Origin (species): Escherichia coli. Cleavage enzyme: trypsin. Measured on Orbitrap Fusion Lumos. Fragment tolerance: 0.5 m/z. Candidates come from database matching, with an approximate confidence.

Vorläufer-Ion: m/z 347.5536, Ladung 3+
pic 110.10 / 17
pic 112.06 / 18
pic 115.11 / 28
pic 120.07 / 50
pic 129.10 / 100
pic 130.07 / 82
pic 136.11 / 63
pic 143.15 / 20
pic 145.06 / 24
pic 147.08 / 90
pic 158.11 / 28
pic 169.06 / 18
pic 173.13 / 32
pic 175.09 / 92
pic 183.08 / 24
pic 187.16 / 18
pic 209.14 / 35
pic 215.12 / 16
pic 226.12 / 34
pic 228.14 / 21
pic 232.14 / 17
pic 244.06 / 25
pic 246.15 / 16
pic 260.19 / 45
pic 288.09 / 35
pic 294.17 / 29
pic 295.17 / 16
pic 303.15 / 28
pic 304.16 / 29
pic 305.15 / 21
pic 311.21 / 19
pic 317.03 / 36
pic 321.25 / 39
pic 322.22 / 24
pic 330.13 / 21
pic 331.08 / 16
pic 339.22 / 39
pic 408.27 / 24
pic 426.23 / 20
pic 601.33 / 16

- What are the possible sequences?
  KPISQGGLLK
Conf.: confident

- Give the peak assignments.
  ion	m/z
y1-H2O+	129.10
y1+	147.08
y3++	187.16
b2+	226.12
y5++	244.06
y2+	260.19
a3+	311.21
b3-H2O+	321.25
b3+	339.22
y8++ or b4-H2O+	408.27
b4+	426.23

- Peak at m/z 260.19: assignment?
  m/z 260.19, ion y2+, the last 2 residues (LK), charge 1+.

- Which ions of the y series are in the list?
  y1, y2, y3 and y5.

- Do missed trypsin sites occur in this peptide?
  No missed sites.

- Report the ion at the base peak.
  The peak at m/z 129.10 is assigned to y1-H2O+, which represents the last residue (K), charge 1+ after loss of water.